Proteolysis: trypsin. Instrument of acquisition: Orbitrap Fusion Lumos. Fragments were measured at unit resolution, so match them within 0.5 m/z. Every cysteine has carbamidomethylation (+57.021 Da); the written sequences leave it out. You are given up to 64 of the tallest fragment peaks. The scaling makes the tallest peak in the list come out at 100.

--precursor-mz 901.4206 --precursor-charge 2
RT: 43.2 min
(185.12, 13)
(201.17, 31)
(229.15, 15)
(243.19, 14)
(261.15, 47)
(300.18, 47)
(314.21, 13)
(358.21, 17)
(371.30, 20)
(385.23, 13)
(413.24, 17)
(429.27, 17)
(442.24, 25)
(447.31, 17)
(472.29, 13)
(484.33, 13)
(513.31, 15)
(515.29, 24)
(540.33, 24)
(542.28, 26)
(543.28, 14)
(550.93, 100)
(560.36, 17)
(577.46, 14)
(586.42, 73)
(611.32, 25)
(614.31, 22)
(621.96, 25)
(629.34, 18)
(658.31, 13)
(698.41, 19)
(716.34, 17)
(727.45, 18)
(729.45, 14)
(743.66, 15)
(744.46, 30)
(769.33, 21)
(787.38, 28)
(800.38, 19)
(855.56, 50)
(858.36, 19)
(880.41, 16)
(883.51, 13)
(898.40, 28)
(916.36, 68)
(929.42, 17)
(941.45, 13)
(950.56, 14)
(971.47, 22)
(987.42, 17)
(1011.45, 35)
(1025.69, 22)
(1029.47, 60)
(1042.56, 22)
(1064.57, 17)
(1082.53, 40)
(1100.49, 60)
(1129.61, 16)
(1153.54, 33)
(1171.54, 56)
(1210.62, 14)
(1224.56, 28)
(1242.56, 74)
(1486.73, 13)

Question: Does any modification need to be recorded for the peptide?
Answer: No modification to report.

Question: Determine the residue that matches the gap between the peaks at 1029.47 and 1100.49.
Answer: The distance between the peaks is 71.02, which fits the residue mass of alanine (A), 71.04.

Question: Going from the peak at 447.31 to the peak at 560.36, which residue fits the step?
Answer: Observed 113.05, residue mass 113.08, matched to leucine or isoleucine (L/I).

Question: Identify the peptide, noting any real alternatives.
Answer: EALEDADGDLAAAIADLE
Confidence: 0.99
Competing matches: none

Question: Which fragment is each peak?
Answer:
1242.56  b13
916.36  b9
1100.49  b11
1029.47  b10
1171.54  b12
261.15  y2
1082.53  b11-H2O
1011.45  b10-H2O
1153.54  b12-H2O
201.17  b2
744.46  b7
898.40  b9-H2O
1224.56  b13-H2O
542.28  y5-H2O
611.32  b6-H2O
540.33  b5-H2O
629.34  b6
358.21  y3-H2O
447.31  y4
716.34  a7
429.27  y4-H2O
560.36  y5
243.19  y2-H2O
314.21  b3